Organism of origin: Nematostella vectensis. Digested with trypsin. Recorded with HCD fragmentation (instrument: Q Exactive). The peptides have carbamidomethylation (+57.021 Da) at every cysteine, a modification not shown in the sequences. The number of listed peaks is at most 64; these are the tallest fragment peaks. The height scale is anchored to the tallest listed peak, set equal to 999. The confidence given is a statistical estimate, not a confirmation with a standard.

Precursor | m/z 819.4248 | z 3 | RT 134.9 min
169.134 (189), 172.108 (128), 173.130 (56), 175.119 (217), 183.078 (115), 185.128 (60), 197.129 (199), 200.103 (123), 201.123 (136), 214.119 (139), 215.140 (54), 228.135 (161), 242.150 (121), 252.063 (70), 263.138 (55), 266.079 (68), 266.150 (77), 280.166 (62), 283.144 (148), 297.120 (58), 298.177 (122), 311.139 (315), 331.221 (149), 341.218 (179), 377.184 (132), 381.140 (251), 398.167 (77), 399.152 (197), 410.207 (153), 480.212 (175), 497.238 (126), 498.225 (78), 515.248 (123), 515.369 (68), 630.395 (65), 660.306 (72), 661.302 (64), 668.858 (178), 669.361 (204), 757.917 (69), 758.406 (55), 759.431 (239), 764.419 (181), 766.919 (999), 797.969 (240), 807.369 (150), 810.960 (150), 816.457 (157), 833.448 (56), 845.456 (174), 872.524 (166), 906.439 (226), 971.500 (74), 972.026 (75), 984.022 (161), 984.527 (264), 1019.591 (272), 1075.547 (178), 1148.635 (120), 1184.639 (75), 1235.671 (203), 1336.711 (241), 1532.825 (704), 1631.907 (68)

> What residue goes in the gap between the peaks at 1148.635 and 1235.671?
The observed gap, 87.036, agrees with the residue mass of serine (S), 87.032.

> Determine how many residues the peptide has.
21 residues long.

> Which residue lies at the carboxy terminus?
R (arginine).

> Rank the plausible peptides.
#1 QADTVYFVPVTSEFIEDVIKR (confidence 0.99)

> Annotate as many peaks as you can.
* 175.12 = y1
* 515.37 = y4
* 630.40 = y5
* 759.43 = y6
* 872.52 = y7
* 1019.59 = y8
* 1148.64 = y9
* 1235.67 = y10
* 1336.71 = y11
* 668.86 = y11++
* 1532.83 = y13
* 766.92 = y13++
* 1631.91 = y14
* 816.46 = y14++
* 200.10 = b2
* 515.25 = b5
* 757.92 = y13-H2O++
* 758.41 = y13-NH3++
* 183.08 = b2-NH3
* 297.12 = b3-H2O
* 398.17 = b4-H2O
* 399.15 = b4-NH3
* 497.24 = b5-H2O
* 498.23 = b5-NH3
* 660.31 = b6-H2O
* 807.37 = b7-H2O
* 906.44 = b8-H2O
* 172.11 = a2
* 169.13 = internal VP-CO
* 173.13 = internal TV-CO
* 197.13 = internal VP
* 201.12 = internal TV
* 263.14 = internal VY
* 280.17 = internal PVT-H2O
* 283.14 = internal YF-CO
* 298.18 = internal PVT
* 311.14 = internal YF
* 410.21 = internal VYF
* 669.36 = y11++ iso1

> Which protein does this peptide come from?
carbamoyl-phosphate synthase (ammonia) (NEMVEDRAFT_v1g10511, A7SSG4), residues 432 to 452.

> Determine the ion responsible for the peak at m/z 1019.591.
The identity of the m/z 1019.591 peak is y8: the last 8 residues (FIEDVIKR), charge 1+.

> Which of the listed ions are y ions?
y1, y4, y5, y6, y7, y8, y9, y10, y11, y13 and y14.

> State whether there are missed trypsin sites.
After K20; 1 in total.